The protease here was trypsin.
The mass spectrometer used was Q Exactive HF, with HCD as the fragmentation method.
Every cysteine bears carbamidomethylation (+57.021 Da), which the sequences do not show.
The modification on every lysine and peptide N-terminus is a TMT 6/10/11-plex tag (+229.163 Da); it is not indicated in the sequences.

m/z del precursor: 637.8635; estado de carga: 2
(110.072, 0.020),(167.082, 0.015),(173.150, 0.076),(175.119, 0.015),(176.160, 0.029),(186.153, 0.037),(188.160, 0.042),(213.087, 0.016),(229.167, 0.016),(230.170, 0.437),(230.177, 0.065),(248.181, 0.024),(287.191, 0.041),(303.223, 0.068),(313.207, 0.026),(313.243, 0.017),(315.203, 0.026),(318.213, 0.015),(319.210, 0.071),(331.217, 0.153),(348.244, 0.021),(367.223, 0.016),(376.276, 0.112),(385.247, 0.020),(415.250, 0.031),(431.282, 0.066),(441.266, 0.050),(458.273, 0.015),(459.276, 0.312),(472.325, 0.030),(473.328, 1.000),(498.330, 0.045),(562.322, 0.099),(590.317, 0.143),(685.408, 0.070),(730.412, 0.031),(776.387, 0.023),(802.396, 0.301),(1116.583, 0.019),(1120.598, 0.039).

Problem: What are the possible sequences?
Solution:
1) TQMPDPK (99%)

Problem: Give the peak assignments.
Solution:
| m/z | ion |
|---|---|
| 473.328 | y2 |
| 230.170 | whole tag |
| 459.276 | b2 |
| 802.396 | b5 |
| 331.217 | b1 |
| 590.317 | b3 |
| 376.276 | y1 |
| 562.322 | a3 |
| 685.408 | y4 |
| 303.223 | a1 |
| 431.282 | a2 |
| 441.266 | b2-18 |
| 213.087 | internal PD |

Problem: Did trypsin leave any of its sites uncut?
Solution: None present.

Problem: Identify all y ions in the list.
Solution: y1, y2 and y4.